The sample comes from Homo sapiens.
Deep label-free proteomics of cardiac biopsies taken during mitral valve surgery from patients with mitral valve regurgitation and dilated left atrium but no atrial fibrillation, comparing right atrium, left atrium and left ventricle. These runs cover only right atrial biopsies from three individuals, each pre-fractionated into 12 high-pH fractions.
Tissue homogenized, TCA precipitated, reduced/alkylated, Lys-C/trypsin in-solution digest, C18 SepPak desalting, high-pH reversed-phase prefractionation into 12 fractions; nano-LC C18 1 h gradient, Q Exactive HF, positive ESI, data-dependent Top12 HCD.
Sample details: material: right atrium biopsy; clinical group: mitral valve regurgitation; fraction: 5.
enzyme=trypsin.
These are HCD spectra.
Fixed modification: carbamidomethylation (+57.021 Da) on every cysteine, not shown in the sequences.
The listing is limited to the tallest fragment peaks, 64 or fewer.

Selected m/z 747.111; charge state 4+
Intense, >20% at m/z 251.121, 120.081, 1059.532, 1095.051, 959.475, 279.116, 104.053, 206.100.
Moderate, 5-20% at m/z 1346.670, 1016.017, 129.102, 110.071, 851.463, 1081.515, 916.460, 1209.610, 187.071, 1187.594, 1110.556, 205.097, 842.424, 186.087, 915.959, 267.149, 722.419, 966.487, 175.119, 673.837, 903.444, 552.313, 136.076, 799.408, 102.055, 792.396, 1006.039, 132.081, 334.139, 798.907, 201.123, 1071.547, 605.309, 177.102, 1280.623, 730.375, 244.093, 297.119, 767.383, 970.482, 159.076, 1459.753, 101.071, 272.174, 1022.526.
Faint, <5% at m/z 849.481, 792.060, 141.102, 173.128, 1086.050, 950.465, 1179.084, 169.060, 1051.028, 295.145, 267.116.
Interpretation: MFFGEGQASLSFSHLHKDDEGLYTLR
Estimated confidence: 99%
PTMs: none
Elemental formula: C134H197N35O41S
Monoisotopic mass: 2984.4127 Da
Matched intensity: 85%
Bonds covered: 19 of 25
Organism: Homo sapiens
Interpreted peaks: 251.121 (a2); 120.081 (imm. F); 1059.532 (y18^2+); 1095.051 (y19^2+); 959.475 (y16^2+); 279.116 (b2); 104.053 (imm. M); 1346.670 (y11); 1016.017 (y17^2+); 110.071 (imm. H); 851.463 (y7); 1081.515 (y9); 916.460 (y15^2+ isotope); 1209.610 (y10); 187.071 (internal-GE); 1187.594 (y21^2+); 205.097 (internal-FG); 842.424 (y14^2+); 186.087 (internal-GQ); 915.959 (y15^2+); 267.149 (internal-FF-CO); 722.419 (y6); 966.487 (y8); 175.119 (y1); 673.837 (y11^2+); 552.313 (y4); 136.076 (imm. Y); 799.408 (y13^2+ isotope); 102.055 (imm. E); 792.396 (y21^3+ isotope); 334.139 (internal-FGE); 798.907 (y13^2+); 201.123 (internal-SL); 605.309 (y10^2+); 177.102 (internal-FG-CO); 1280.623 (y23^2+); 730.375 (y12^2+); 244.093 (internal-GEG); 159.076 (internal-AS); 1459.753 (y12); 101.071 (imm. Q); 792.060 (y21^3+); 173.128 (internal-SL-CO); 1086.050 (y19-H2O^2+); 950.465 (y16-H2O^2+); 1179.084 (y21-NH3^2+); 169.060 (internal-GE-H2O); 1051.028 (y18-NH3^2+); 295.145 (internal-FF)